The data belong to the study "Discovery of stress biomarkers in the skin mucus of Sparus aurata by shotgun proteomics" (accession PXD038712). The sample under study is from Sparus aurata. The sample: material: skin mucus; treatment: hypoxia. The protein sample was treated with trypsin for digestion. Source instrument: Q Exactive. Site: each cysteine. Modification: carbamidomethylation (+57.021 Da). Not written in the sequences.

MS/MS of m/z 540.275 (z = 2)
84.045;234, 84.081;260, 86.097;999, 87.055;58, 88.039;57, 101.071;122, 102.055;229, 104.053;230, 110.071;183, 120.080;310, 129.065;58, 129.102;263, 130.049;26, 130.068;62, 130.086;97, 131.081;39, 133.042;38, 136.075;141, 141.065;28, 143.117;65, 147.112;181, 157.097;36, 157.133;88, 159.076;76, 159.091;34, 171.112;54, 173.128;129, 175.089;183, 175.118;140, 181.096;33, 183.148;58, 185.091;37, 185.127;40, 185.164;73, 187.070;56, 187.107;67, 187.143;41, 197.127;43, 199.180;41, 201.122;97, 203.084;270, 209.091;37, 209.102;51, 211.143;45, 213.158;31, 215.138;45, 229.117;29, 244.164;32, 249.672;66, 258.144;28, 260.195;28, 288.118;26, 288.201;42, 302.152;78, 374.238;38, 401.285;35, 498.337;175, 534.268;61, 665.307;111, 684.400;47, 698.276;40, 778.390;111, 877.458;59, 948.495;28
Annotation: 147.112 [y1 +K] | 260.195 [y2 +L] | 374.238 [y3 +N] | 534.268 [y4 +C] | 665.307 [y5 +M] | 778.390 [y6 +L] | 877.458 [y7 +V] | 948.495 [y8 +A] | 203.084 [b2 +MA] | 302.152 [b3 +V] | 129.102 [y1-18] | 130.086 [y1-17] | 175.089 [a2] | 84.081 [imm(K-17)] | 86.097 [imm(L/I)] | 87.055 [imm(N)] | 104.053 [imm(M)] | 133.042 [imm(C(cam))]
Top candidate: MAVLMCNLK, near certain, 99%
Modifications: only the fixed ones | Elemental formula: C45H82N12O12S3 | Intensity explained: 47% | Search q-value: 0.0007 | Protein: Aminoacyl tRNA synthetase complex interacting multifunctional protein 1a (AIMP1, A0A671WZG6) | Position in protein: 226-234 | Protein's organism: Sparus aurata | Neutral mass: 1078.535 Da | Order taken from the database: none